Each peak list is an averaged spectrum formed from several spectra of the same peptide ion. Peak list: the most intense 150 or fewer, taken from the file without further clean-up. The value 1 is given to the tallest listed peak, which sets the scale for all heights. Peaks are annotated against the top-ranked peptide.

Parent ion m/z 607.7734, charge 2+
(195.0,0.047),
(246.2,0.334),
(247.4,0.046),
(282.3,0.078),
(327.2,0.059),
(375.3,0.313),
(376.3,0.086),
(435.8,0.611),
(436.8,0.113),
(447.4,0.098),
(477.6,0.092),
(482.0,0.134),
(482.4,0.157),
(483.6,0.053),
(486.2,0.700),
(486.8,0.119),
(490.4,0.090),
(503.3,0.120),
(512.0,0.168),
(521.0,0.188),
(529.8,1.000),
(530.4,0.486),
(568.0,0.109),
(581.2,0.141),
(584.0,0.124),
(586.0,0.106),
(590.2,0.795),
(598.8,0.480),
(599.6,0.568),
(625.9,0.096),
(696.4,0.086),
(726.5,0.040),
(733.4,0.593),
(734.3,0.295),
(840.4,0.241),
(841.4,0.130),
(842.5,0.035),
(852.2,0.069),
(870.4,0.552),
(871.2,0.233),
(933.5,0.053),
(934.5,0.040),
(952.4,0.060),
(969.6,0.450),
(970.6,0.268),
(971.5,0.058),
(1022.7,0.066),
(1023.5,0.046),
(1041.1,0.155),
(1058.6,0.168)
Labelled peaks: y2 +AR 246.2; y3 +E 375.3; y4 +D 490.4; y6 +NE 733.4; y7 +H 870.4; y7 2+ 435.8; y8 2+ +T 486.2; y9 +S 1058.6; y9 2+ 529.8; b5 482.4; b8 +NED 840.4; b9 +E 969.6; b4-H2O 327.2; b9-NH3 952.4; b10 2+ or y9-H2O 2+ 521.0; precursor-H2O 2+ 598.8; y3 13C 376.3; y6 13C 734.3; b8 13C 841.4; b9 13C 970.6
What it could be:
1) GVSTHNEDEAR	confident, 99%
Chemical formula: C47H75N17O21 | Matched intensity: 61% | Cleavages seen: 7 of 10 | Source protein: Putative aga operon transcriptional repressor (agaR, P0ACK2) | Residues: 195-205 | Order taken from the database: G1-V2, N6-E7, A10-R11

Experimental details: organism=Escherichia coli. Fragmentation was done with CID. The fragment scans are low resolution (about ±0.5 m/z).